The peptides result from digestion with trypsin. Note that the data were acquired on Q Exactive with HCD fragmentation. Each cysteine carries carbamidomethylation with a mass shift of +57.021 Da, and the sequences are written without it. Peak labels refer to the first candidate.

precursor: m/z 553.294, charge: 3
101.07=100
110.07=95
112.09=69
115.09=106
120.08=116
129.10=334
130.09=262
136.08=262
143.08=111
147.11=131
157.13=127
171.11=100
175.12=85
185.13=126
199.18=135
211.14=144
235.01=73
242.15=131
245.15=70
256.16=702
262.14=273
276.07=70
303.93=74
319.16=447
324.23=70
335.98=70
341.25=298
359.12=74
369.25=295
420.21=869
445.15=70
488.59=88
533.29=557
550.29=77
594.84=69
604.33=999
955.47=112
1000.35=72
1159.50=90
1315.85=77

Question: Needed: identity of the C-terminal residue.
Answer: Lysine (K).

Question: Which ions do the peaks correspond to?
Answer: 147.11 is y(1) +K | 262.14 is y(2) +D | 319.16 is y(3) +G | 420.21 is y(4) +T | 533.29 is y(5) +I | 604.33 is y(6) +A | 143.08 is b(2) +AA | 256.16 is b(3) +L | 369.25 is b(4) +I | 955.47 is b(9) | 129.10 is y(1)-H2O | 130.09 is y(1)-NH3 | 1159.50 is y(11)-NH3 | 115.09 is a(2) | 341.25 is a(4) | 157.13 is internal-AL-CO | 171.11 is internal-VA | 185.13 is internal-AL | 242.15 is internal-LQ | 445.15 is internal-DDDV | 101.07 is imm Q

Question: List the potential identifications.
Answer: AALILQDDDVAITGDK
Confidence: 99%

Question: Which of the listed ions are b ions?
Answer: b2, b3, b4 and b9.

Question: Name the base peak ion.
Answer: m/z 604.33 is labelled y(6), which refers to the last 6 residues (AITGDK), charge 1+.

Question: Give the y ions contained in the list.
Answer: y1, y2, y3, y4, y5 and y6.